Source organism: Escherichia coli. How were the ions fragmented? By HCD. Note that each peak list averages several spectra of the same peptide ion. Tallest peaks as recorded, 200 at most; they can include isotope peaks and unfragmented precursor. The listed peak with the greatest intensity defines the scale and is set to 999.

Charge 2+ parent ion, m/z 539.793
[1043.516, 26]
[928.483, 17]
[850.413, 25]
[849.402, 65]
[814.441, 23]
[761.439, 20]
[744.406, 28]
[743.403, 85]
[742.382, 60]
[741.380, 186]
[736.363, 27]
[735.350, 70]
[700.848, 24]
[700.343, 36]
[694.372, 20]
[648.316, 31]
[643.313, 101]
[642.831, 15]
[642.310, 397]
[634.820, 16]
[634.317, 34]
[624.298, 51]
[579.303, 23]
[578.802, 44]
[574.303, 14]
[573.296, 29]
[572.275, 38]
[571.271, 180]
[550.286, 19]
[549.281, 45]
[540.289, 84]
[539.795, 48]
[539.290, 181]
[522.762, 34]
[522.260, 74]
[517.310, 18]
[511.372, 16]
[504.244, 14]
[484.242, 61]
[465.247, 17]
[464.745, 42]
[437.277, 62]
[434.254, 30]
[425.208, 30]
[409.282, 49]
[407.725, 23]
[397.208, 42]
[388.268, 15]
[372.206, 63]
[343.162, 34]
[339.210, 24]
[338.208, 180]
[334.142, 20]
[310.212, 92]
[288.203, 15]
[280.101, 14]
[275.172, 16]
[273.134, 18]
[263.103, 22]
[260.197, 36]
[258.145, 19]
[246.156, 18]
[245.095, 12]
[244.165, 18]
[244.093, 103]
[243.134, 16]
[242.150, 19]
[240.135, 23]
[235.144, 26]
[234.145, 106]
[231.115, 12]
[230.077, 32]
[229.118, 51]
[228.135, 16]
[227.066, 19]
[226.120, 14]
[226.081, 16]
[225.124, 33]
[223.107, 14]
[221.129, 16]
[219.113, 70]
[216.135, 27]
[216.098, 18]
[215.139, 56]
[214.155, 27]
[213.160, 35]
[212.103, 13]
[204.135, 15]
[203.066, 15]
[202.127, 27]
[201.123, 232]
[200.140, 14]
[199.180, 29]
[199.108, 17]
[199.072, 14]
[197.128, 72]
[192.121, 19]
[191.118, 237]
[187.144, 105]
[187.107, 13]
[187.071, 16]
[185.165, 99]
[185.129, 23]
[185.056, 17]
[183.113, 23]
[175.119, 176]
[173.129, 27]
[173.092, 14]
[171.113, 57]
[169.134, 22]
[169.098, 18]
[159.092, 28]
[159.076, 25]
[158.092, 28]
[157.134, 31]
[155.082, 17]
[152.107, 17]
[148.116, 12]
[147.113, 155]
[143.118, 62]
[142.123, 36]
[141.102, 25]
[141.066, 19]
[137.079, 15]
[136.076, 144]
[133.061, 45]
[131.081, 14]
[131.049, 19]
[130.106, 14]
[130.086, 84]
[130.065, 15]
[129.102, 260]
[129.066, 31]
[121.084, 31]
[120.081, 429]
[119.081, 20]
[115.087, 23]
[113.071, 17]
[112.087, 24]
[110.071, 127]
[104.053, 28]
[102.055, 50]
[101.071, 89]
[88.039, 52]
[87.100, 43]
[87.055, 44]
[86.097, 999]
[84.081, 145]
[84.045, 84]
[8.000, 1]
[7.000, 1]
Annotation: y1 (147.113); y2 (234.145); y3 (397.208); y4 (484.242); y5 (571.271); y6 (642.310); y7 (741.380); b2 (225.124); b3 (338.208); b4 (437.277); y1-18 (129.102); y1-17 (130.086); y2-18 (216.135); y6-18 (624.298); a1 (84.045); a2 (197.128); a3 (310.212); a4 (409.282); p^2+ (539.795); AS-28 internal (131.081); AS-18 internal (141.066); VA-28 internal (143.118); AS internal (159.076); VA internal (171.113); IV-28 internal (185.165); IV internal (213.160); VAS-18 internal (240.135); VAS internal (258.145); Imm-K-17 (84.081); Imm-L/I (86.097); Imm-Y (136.076); Imm-L/I M+1 (87.100); y1-18 M+1 (130.106); Imm-Y M+1 (137.079); y1 M+1 (148.116); y2 M+1 (235.144); b3 M+1 (339.210); y5 M+1 (572.275); y6 M+1 (643.313); y7 M+1 (742.382)
Best candidate: E(-18.01)LIVASSYSK - near certain
Mods: cyclisation to pyroglutamate on E1
Monoisotopic mass: 1077.5706 Da
Intensity explained: 48%
Protein match: Aspartate aminotransferase (aspC, P00509)
Position in protein: 237-246
Organism: Escherichia coli